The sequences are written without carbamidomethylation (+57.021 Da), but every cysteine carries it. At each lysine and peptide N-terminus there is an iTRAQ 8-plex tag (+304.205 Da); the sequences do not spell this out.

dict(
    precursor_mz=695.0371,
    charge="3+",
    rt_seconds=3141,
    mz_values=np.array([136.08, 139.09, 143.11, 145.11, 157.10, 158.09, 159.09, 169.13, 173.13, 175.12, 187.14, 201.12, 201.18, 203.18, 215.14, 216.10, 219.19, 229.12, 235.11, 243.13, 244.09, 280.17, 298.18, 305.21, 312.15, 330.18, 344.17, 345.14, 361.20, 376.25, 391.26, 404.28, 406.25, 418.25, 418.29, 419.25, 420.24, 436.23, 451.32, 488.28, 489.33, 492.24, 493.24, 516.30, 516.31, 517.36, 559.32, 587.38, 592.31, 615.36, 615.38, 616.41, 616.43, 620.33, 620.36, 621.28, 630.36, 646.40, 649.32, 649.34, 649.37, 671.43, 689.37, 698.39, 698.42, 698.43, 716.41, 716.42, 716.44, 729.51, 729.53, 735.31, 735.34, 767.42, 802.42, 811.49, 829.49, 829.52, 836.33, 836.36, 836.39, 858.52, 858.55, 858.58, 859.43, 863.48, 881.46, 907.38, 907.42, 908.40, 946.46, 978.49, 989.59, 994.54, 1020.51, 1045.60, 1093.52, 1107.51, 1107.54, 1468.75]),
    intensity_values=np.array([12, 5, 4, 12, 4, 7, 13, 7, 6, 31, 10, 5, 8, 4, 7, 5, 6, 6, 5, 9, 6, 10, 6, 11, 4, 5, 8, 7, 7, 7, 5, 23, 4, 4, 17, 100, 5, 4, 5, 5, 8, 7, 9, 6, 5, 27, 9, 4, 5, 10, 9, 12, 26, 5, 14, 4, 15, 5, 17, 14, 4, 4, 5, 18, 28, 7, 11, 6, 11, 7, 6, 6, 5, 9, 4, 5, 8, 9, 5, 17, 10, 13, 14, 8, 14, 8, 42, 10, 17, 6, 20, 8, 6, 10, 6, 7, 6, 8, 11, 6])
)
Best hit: NPVTIFSLATNEMWR
Certainty: near certain, 99%
Modifications: only the fixed ones
Elemental formula: C87[13C]7H147N24[15N]O26S
Calculated monoisotopic mass: 2082.0875 Da
Precursor error: +0.9 ppm
Explained intensity: 34%
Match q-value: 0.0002
From protein: Single-stranded DNA-binding protein, mitochondrial (SSBP1, A0ABI7YWW2)
Protein's organism: Felis catus
Neutral mass: 2082.089 Da
Labelled peaks: 419.25 -> b1+, 175.12 -> y1+, 698.42 -> b4-H2O+, 907.42 -> y7+, 836.36 -> y6+, 159.09 -> W immonium, 1107.54 -> y9+, 280.17 -> int PVT-H2O, 615.38 -> b3+, 829.52 -> b5+, 344.17 -> y2-NH3+, 492.24 -> y3+, 361.20 -> y2+, 158.09 -> y1-NH3+, 345.14 -> int TNE, 1045.60 -> b7-H2O+, 716.42 -> b4+, 1020.51 -> y8+, 1468.75 -> y12+, 298.18 -> int PVT, 689.37 -> p-NH3+++, 516.31 -> b2+, 811.49 -> b5-H2O+, 735.34 -> y5+, 391.26 -> a1+, 587.38 -> a3+, 621.28 -> y4+

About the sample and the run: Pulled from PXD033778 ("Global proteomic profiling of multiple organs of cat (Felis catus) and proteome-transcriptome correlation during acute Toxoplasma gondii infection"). Sample origin: Felis catus. Experimental condition: time: 7 days post-infection. Enzymatic digestion was performed using trypsin. Data acquired on TripleTOF 5600.